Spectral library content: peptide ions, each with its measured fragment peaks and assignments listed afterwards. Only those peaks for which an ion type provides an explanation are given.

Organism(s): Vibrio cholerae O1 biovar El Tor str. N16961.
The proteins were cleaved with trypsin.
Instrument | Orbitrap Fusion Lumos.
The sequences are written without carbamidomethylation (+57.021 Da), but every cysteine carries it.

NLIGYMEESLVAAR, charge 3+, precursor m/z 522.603
102.055	32	imm E
104.053	18	imm M
136.076	100	imm Y
175.119	60	y1
200.139	45	a2
228.134	33	b2
246.155	17	y2
317.195	38	y3
416.262	62	y4
503.257	22	y9^2+
529.347	20	y5
616.377	50	y6
745.419	29	y7
Confidence: very high, 99%

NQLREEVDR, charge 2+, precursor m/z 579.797
102.055	4	imm E
112.086	7	imm R-NH3
158.092	6	y1-NH3
175.119	100	y1
226.082	15	b2-NH3
243.109	33	b2
273.120	9	y2-NH3
290.146	5	y2
389.214	17	y3
458.748	7	y7^2+
512.292	8	b4
518.253	7	y4
570.796	22	precursor-H2O^2+
571.284	77	precursor-NH3^2+
641.336	8	b5
647.299	15	y5
770.375	18	b6
786.373	16	y6-NH3
869.446	11	b7
899.457	31	y7-NH3
984.477	85	b8
Confidence: very high, 99%

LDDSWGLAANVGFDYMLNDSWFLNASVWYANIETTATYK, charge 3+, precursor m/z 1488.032
120.081	13	imm F
130.086	11	y1-NH3
136.076	19	imm Y
147.113	17	y1
159.092	64	imm W
171.112	10	int GL
242.151	10	int GLA
274.118	16	int SW
299.170	20	int LNA
310.177	22	y2
344.141	14	b3
411.223	31	y3
413.165	11	b4-H2O
482.259	25	y4
583.305	28	y5
599.252	10	b5-H2O
617.252	11	b5
656.267	20	b6-H2O
674.281	13	b6
684.361	46	y6
769.356	13	b7-H2O
787.366	23	b7
813.399	65	y7
840.388	19	b8-H2O
858.395	23	b8
911.417	12	b9-H2O
926.486	24	y8
929.438	22	b9
1040.535	40	y9
1043.463	17	b10
1111.563	100	y10
1142.548	38	b11
1274.632	62	y11
1275.634	74	y11 isotope
1460.705	99	y12
1559.751	14	y13
Confidence: very high, 99%

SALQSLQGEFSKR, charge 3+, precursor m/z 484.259
101.071	17	imm Q
120.081	26	imm F
131.082	81	a2
157.134	11	int AL-CO
159.077	42	b2
173.129	29	int SL-CO
175.119	24	y1
185.129	4	int AL
198.088	7	int QS-H2O
201.124	11	int SL
216.098	8	int QS
242.150	37	int LQ
269.161	5	y4^2+
272.162	12	b3
303.214	4	y2
311.172	12	int LQS-H2O
329.183	20	int LQS
362.194	8	y6^2+
390.247	14	y3
417.219	18	y7-H2O^2+
417.712	29	y7-NH3^2+
426.223	18	y7^2+
517.276	4	y9-H2O^2+
517.769	6	y9-NH3^2+
526.281	64	y9^2+
537.316	31	y4
581.305	50	y10-H2O^2+
581.800	83	y10-NH3^2+
590.310	31	y10^2+
646.853	27	y11^2+
666.359	13	y5
706.359	4	y6-NH3
723.380	100	y6
833.432	5	y7-H2O
834.411	19	y7-NH3
851.438	65	y7
964.523	23	y8
1034.531	5	y9-NH3
1051.556	47	y9
Confidence: very high, 99%